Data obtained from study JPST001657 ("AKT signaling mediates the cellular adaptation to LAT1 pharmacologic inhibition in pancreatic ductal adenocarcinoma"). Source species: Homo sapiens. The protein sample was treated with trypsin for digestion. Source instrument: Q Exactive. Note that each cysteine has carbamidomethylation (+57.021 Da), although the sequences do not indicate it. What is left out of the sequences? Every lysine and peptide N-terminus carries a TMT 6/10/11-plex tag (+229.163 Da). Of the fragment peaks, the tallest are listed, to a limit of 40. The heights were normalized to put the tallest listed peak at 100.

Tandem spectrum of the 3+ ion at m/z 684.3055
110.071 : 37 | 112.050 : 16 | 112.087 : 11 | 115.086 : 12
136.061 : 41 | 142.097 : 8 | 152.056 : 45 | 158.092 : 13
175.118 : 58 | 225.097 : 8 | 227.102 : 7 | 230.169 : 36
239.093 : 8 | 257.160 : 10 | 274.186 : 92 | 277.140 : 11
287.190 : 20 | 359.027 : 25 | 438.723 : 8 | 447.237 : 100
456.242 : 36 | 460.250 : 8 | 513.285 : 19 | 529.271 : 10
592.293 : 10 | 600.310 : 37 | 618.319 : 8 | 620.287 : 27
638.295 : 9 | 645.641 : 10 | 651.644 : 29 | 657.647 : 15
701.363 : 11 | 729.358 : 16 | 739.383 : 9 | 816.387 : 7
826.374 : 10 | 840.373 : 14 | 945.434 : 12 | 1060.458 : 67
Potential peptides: {"GPESESEDHRAS[Phospho]GEVR": 0.99}
Mods: phosphorylation on S12
Formula: C76[13C]4H129N25[15N]O35P
Calculated mass: 2049.8956 Da
Error: -0.4 ppm
Intensity explained: 66%
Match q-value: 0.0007
Source protein: DNA-dependent protein kinase catalytic subunit (PRKDC, P78527)
Location: 500-515
Precursor neutral mass: 2049.895 Da
Annotated peaks: immonium H = 110.071 | immonium R-NH3 = 112.087 | y1-NH3 = 158.092 | y1 = 175.118 | internal PE = 227.102 | cleaved tag = 230.169 | y2-NH3 = 257.160 | y2 = 274.186 | b1 = 287.190 | y8-H3PO4²⁺ = 447.237 | y4 = 460.250 | b3 = 513.285 | y5-H3PO4 = 529.271 | b4 = 600.310 | precursor-H3PO4³⁺ = 651.644 | a5 = 701.363 | b5 = 729.358 | b6 = 816.387 | b14-H3PO4²⁺ = 840.373 | b7 = 945.434 | b8 = 1060.458